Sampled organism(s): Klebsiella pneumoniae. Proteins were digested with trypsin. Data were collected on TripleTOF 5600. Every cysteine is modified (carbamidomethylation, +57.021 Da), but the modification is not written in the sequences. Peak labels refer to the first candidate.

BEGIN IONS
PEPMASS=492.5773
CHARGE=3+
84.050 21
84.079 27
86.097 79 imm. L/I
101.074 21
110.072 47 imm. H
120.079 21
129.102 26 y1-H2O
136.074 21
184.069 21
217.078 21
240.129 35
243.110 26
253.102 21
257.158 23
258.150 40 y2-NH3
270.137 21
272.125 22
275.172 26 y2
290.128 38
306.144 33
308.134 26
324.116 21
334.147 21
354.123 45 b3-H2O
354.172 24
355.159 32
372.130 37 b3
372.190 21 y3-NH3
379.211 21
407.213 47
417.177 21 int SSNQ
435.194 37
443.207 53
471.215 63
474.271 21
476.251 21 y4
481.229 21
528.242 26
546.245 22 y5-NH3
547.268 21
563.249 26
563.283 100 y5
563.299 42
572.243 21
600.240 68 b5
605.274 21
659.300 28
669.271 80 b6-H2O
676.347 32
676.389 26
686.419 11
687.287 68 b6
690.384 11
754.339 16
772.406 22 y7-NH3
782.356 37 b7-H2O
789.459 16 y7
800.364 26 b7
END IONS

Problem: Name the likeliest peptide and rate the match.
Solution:
- M(ox)SHVESLLSSNQK (0.99)

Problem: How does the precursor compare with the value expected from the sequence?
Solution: The calculated m/z comes out at 492.5768, for an error of +1.0 ppm.

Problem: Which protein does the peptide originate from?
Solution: Phosphate acetyltransferase (KPZU09_71570, A0A919I7L2), residues 72 to 84; the same sequence is also encoded elsewhere (other genes: 7).

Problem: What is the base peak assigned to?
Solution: m/z 563.283 corresponds to y5, i.e. the last 5 residues (SSNQK), charge 1+.